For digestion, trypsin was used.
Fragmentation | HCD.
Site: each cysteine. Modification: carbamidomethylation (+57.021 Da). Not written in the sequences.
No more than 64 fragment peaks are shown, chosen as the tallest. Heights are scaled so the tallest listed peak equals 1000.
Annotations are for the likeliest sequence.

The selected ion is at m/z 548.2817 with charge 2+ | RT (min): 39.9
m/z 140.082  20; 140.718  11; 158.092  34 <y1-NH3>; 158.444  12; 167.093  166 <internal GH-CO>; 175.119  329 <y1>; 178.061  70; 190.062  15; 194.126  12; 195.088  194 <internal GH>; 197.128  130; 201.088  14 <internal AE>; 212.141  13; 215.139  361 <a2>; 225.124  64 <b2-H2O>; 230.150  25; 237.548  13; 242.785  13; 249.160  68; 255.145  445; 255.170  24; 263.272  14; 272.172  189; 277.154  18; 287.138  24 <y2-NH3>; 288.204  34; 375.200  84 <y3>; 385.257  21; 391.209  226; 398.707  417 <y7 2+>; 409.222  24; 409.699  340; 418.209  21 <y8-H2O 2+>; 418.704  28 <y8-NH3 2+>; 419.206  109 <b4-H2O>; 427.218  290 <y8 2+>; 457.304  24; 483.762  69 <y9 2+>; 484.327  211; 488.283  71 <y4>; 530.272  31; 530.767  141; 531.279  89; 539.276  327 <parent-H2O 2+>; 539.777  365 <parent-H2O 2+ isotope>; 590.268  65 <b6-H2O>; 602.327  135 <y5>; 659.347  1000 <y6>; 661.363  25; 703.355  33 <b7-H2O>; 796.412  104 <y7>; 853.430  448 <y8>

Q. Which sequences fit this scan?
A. EIGHGNLAER [99%]

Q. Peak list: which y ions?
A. y1, y3, y4, y5, y6, y7, y8 and y9.

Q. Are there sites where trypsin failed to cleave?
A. No.

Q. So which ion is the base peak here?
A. The m/z 659.347 peak is y6, meaning the last 6 residues (GNLAER), charge 1+.

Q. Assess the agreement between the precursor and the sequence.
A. With a calculated m/z of 548.2807, the error comes to +1.8 ppm.